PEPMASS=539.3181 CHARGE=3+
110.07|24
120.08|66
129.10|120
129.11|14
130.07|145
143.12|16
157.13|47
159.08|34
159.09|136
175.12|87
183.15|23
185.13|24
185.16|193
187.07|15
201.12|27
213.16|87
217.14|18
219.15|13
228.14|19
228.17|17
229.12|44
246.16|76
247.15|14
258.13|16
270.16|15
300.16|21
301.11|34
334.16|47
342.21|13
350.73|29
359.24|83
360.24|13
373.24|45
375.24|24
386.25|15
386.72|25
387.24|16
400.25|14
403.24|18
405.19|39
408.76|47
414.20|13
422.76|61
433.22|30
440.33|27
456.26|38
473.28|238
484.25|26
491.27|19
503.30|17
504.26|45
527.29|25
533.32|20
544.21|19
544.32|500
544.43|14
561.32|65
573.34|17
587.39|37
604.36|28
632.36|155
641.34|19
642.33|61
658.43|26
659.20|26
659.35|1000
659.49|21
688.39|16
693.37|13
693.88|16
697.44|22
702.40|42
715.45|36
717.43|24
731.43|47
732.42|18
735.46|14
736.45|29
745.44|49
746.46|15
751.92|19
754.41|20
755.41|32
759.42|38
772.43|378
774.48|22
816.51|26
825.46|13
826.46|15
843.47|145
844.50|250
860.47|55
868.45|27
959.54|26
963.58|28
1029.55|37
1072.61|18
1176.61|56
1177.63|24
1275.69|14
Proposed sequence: IVKVFWALDANLAR - 99%
PTMs: none; Monoisotopic mass: 1614.9246 Da; Backbone bonds with an ion: 13 of 13; Protein's organism: Methanococcus maripaludis; Precursor neutral mass: 1614.932 Da
Assignments:
mz,ion
120.08,imm. F
129.11,imm. R
157.13,internal AL-CO
159.08,internal DA-CO
159.09,imm. W
175.12,y1
185.13,internal AL
185.16,a2
187.07,internal DA
213.16,b2
219.15,internal VF-CO
228.14,internal NL
228.17,internal VK
246.16,y2
247.15,internal VF
258.13,internal WA
300.16,internal ALD
301.11,internal DAN
334.16,internal FW
342.21,y3-NH3
359.24,y3
375.24,internal KVF
386.72,y7++
387.24,b6++
405.19,internal FWA
414.20,internal LDAN
422.76,b7++
433.22,internal VFW
440.33,b4
456.26,y4-NH3
473.28,y4
504.26,internal VFWA
527.29,y5-NH3
533.32,precursor-H2O+++
544.32,y5
561.32,internal KVFW
587.39,b5
641.34,y6-H2O
642.33,y6-NH3
659.35,y6
693.88,y12-NH3++
702.40,y12++
751.92,y13++
754.41,y7-H2O
755.41,y7-NH3
772.43,y7
816.51,a7
825.46,y8-H2O
843.47,y8
844.50,b7
1029.55,y9
1072.61,b9
1176.61,y10
1275.69,y11

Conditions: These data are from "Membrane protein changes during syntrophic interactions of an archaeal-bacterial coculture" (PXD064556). The study covers Nitratidesulfovibrio vulgaris str. Hildenborough and Methanococcus maripaludis S2. Sample details: treatment: monoculture; material: whole cells; medium: CCMA medium, anaerobic, 37 °C; time: stationary phase. Proteins were digested with trypsin. The peptide ions were fragmented by HCD; the mass spectrometer was Orbitrap Exploris 480.